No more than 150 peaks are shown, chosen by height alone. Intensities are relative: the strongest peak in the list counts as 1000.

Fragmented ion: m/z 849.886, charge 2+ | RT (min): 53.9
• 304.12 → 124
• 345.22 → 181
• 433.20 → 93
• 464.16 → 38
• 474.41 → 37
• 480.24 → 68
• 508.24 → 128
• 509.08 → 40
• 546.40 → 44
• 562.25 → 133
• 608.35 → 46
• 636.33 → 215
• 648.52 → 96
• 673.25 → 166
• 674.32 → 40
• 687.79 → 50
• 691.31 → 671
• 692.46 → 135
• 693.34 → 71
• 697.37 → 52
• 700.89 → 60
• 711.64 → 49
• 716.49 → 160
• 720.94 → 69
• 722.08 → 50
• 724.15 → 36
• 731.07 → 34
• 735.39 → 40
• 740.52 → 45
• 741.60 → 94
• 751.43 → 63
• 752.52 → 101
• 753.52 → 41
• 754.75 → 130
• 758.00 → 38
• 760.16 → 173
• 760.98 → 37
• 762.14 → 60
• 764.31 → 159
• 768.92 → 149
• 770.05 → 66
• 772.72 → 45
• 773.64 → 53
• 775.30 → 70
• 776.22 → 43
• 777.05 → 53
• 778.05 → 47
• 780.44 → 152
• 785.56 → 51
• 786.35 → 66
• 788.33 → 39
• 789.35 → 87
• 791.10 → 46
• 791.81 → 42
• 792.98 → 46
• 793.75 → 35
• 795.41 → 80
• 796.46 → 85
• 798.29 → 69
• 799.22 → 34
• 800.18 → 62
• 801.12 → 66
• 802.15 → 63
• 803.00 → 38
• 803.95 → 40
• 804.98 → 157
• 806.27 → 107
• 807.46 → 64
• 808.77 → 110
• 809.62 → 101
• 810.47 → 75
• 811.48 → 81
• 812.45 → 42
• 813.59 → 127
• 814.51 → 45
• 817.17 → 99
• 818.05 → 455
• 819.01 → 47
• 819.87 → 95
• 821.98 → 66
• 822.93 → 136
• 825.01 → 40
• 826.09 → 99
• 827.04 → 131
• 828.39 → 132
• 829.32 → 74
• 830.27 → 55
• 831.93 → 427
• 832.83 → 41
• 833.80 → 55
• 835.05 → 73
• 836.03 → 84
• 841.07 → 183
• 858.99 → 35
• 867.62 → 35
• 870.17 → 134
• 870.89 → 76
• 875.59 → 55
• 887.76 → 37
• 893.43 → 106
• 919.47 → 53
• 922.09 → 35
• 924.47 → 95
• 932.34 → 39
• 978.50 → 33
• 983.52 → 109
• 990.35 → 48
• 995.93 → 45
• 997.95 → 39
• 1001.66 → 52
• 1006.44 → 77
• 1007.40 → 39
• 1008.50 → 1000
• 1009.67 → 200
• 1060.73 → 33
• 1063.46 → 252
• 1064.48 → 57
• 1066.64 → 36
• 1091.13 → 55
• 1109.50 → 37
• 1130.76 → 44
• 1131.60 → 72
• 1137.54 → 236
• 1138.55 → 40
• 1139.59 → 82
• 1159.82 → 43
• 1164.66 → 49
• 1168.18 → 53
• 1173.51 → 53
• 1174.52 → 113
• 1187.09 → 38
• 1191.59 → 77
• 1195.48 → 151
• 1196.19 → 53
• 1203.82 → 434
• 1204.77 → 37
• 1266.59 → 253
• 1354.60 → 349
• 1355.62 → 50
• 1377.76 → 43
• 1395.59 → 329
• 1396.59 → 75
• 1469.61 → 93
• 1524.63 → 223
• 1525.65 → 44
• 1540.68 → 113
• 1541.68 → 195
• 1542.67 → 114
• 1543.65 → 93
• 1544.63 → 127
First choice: [TMT6plex]-DYQGSLDEEEER (0.99)
Mods: a TMT 6/10/11-plex tag on the N-terminus | Formula: C67[13C]4H108N17[15N]O30 | Intensity explained: 41% | Bonds covered: 11 of 11 | Source protein: Gamma-adducin (Add3, Q9QYB5) | Residues: 264-275 | Neutral mass: 1697.757 Da | Order not fixed by the main ion series: none
Annotation: 304.12 [y2+] | 433.20 [y3+] | 562.25 [y4+] | 691.31 [y5+] | 806.27 [y6+] | 919.47 [y7+] | 1006.44 [y8+] | 1063.46 [y9+] | 1191.59 [y10+] | 1354.60 [y11+] | 345.22 [b1+] | 508.24 [b2+] | 636.33 [b3+] | 780.44 [b5+] | 893.43 [b6+] | 1008.50 [b7+] | 1137.54 [b8+] | 1266.59 [b9+] | 1395.59 [b10+] | 1524.63 [b11+] | 673.25 [y5-H2O+] | 788.33 [y6-H2O+] | 789.35 [y6-NH3+] | 1173.51 [y10-H2O+] | 1174.52 [y10-NH3+] | 480.24 [a2+] | 608.35 [a3+] | 841.07 [p-H2O++] | 509.08 [b2+ isotope] | 692.46 [y5+ isotope] | 807.46 [y6+ isotope] | 1007.40 [y8+ isotope] | 1009.67 [b7+ isotope] | 1064.48 [y9+ isotope] | 1138.55 [b8+ isotope] | 1355.62 [y11+ isotope] | 1396.59 [b10+ isotope] | 1525.65 [b11+ isotope]

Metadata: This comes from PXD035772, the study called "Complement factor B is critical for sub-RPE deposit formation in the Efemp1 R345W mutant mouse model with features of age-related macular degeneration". Source species: Mus musculus. Proteolytic enzyme: trypsin. Which instrument and fragmentation? Orbitrap Fusion Lumos and CID. Expect fragment mass errors of up to 0.5 m/z.